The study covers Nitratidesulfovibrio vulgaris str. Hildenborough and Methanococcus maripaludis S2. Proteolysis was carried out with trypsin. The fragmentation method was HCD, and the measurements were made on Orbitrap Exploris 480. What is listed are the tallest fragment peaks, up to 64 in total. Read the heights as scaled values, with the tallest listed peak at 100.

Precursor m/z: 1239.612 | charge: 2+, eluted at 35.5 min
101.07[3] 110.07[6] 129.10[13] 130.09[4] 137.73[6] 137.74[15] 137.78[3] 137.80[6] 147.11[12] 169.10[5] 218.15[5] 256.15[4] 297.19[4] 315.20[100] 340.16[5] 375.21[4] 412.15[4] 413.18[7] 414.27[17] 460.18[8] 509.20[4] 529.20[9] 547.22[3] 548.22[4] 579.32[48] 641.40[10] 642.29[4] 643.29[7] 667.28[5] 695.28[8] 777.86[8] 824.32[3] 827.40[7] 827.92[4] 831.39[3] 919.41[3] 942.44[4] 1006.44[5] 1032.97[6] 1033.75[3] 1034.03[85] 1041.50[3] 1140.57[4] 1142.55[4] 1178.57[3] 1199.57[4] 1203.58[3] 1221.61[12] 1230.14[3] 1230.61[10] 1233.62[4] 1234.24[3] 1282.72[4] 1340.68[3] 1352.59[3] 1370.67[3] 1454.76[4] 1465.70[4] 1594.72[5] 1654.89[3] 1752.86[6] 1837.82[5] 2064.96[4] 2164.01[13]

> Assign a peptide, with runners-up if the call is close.
(pyro)-QAGGDPWETVGDRLEQDQVVPAK
Certainty: confident, 99%
Close rivals: none found

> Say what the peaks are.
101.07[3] [immonium Q] 110.07[6] [none] 129.10[13] [y1-H2O] 130.09[4] [y1-NH3] 137.73[6] [none] 137.74[15] [none] 137.78[3] [none] 137.80[6] [none] 147.11[12] [y1] 169.10[5] [int. PA] 218.15[5] [y2] 256.15[4] [none] 297.19[4] [y3-H2O] 315.20[100] [y3] 340.16[5] [none] 375.21[4] [none] 412.15[4] [b5] 413.18[7] [int. PWE] 414.27[17] [y4] 460.18[8] [none] 509.20[4] [b6] 529.20[9] [none] 547.22[3] [none] 548.22[4] [none] 579.32[48] [none] 641.40[10] [y6] 642.29[4] [none] 643.29[7] [none] 667.28[5] [a7] 695.28[8] [b7] 777.86[8] [none] 824.32[3] [b8] 827.40[7] [none] 827.92[4] [none] 831.39[3] [none] 919.41[3] [b17²⁺] 942.44[4] [none] 1006.44[5] [b10-H2O] 1032.97[6] [b19²⁺] 1033.75[3] [none] 1034.03[85] [y18²⁺] 1041.50[3] [none] 1140.57[4] [none] 1142.55[4] [none] 1178.57[3] [none] 1199.57[4] [none] 1203.58[3] [none] 1221.61[12] [none] 1230.14[3] [none] 1230.61[10] [prec-H2O²⁺] 1233.62[4] [none] 1234.24[3] [none] 1282.72[4] [y11] 1340.68[3] [none] 1352.59[3] [b13] 1370.67[3] [none] 1454.76[4] [y13] 1465.70[4] [b14] 1594.72[5] [b15] 1654.89[3] [y15] 1752.86[6] [none] 1837.82[5] [b17] 2064.96[4] [b19] 2164.01[13] [b20]

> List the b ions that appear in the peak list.
b5, b6, b7, b8, b13, b14, b15, b17, b19 and b20.

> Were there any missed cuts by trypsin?
The chain stayed uncut after R13, which makes 1.

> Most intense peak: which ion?
Identity of m/z 315.20: y3 - the last 3 residues (PAK), charge 1+.

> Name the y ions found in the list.
y1, y2, y3, y4, y6, y11, y13, y15 and y18.